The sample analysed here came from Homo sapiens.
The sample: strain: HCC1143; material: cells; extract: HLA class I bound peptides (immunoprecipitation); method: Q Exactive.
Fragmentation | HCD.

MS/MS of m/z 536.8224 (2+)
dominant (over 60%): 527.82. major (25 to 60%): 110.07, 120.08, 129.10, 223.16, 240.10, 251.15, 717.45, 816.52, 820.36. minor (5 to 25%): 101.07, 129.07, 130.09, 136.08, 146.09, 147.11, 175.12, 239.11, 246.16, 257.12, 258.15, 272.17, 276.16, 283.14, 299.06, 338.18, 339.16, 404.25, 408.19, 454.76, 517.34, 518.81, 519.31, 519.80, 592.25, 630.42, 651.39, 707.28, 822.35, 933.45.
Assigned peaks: {"prec-H2O++": 527.82, "y6": 717.45, "y1-H2O": 129.10, "y7": 816.52, "b2-NH3": 240.10, "y4": 517.34, "y3": 404.25, "y1": 147.11, "y2": 276.16, "y2-H2O": 258.15, "b2-H2O": 239.11, "b6-H2O": 651.39, "b2": 257.12, "a1": 101.07, "y1-NH3": 130.09, "y5": 630.42, "b3-NH3": 339.16, "b3-H2O": 338.18, "b8-H2O++": 454.76}
Candidate: QQVSLLKEK 0.99
Modified residues: none
Molecular formula: C47H85N13O15
Monoisotopic mass: 1071.6288 Da
Intensity explained: 57%
Backbone bonds with an ion: 7 of 8
Protein's organism: Homo sapiens